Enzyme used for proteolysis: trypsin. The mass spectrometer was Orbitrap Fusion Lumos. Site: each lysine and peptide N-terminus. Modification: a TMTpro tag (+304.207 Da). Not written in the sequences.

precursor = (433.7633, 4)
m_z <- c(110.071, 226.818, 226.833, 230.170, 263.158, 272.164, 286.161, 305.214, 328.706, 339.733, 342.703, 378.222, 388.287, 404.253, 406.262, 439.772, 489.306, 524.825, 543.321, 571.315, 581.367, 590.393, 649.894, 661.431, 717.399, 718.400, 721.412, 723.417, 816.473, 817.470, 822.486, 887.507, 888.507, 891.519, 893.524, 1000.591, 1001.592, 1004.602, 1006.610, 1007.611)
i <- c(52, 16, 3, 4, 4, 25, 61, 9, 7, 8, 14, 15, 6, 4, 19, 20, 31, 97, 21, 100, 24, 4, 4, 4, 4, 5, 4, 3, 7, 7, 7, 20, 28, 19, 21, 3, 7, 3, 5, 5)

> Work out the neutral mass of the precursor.
(m/z − 1.00728) × 4 = 1731.024 Da.

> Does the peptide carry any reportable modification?
No, none to report.

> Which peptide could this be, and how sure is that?
EHIAVAEAKR [confident, 99%]

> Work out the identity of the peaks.
m/z 339.733: y3^2+
m/z 404.253: y4^2+
m/z 439.772: y5^2+
m/z 489.306: y6^2+
m/z 524.825: y7^2+
m/z 581.367: y8^2+
m/z 649.894: y9^2+
m/z 571.315: b2
m/z 286.161: b2^2+
m/z 342.703: b3^2+
m/z 378.222: b4^2+
m/z 590.393: y2-17
m/z 661.431: y3-17
m/z 406.262: a1
m/z 543.321: a2
m/z 110.071: imm H
m/z 305.214: cleaved tag

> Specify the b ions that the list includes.
b2, b3 and b4.

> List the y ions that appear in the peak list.
y3, y4, y5, y6, y7, y8 and y9.